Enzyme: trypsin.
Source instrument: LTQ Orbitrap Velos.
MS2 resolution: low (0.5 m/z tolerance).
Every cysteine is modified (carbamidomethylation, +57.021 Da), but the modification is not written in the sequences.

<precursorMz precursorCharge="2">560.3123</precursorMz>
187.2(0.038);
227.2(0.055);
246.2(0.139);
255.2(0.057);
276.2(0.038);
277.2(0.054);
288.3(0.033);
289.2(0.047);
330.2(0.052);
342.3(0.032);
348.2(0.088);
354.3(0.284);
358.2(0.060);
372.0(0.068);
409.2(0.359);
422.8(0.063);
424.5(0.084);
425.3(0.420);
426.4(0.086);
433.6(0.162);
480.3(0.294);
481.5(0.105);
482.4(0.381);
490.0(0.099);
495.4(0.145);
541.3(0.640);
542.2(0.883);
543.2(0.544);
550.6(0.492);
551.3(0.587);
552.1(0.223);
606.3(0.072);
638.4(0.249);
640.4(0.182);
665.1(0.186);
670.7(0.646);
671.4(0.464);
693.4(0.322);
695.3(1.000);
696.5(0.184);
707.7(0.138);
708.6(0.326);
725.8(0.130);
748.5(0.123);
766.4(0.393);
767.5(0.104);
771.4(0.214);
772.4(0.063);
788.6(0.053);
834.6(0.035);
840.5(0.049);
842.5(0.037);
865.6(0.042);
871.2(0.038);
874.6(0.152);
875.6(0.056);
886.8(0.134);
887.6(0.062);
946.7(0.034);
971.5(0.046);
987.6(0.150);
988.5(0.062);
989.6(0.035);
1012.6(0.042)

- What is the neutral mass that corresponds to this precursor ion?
  1118.610 Da, which is the difference m/z − 1.00728 multiplied by 2.

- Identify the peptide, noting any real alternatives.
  {"[+27.9949]-LIVAGASAYAR": "90%"}

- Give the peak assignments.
  - 227.2: a2
- 246.2: y2
- 255.2: b2
- 348.2: y7²⁺
- 354.3: b3
- 409.2: y3
- 425.3: b4
- 426.4: b4+i
- 433.6: y9²⁺
- 480.3: y4
- 481.5: y4+i
- 482.4: b5
- 490.0: y10²⁺
- 551.3: precursor-H2O²⁺
- 638.4: y6
- 640.4: b7
- 693.4: b8-H2O
- 695.3: y7
- 696.5: y7+i
- 766.4: y8
- 767.5: y8+i
- 865.6: y9
- 874.6: b9
- 875.6: b9+i

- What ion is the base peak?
  m/z 695.3 is y7: the last 7 residues (GASAYAR), charge 1+.

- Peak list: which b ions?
  b2, b3, b4, b5, b7 and b9.

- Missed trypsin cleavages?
  There are none.

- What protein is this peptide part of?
  Serine hydroxymethyltransferase (POPTR_008G002900, B9HK13, Populus trichocarpa), residues 230 to 240 (other genes whose proteins hold it: 8).